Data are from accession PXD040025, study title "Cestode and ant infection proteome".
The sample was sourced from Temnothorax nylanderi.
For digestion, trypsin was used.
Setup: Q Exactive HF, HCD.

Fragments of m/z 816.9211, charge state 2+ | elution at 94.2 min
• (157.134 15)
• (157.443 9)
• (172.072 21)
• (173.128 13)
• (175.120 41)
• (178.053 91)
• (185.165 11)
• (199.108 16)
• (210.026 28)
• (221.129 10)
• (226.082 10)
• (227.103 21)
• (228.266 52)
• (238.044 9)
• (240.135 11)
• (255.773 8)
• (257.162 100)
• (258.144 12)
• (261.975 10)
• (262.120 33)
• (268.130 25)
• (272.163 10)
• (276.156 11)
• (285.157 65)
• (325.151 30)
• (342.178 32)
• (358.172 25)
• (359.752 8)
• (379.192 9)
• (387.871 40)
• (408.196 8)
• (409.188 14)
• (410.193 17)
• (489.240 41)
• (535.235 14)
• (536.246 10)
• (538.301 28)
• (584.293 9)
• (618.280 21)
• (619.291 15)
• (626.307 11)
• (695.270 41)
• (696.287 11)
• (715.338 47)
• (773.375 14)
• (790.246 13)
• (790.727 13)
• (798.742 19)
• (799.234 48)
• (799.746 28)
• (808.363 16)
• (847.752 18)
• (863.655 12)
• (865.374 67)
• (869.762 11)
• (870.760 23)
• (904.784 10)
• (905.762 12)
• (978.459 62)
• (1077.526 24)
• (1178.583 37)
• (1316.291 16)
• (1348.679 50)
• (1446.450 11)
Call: [Carbamidomethyl]-NLGLTVIGIC[Carbamidomethyl]GSDEK [0.60]
Precursor neutral mass: 1631.828 Da
Identified fragments: 172.072 = b1 | 257.162 = a2 | 258.144 = y2-H2O | 268.130 = b2-NH3 | 272.163 = int. GLT | 276.156 = y2 | 285.157 = b2 | 325.151 = b3-NH3 | 342.178 = b3 | 535.235 = y5 | 538.301 = b5-H2O | 695.270 = y6 | 865.374 = y8 | 978.459 = y9 | 1077.526 = y10 | 1178.583 = y11 | 1348.679 = y13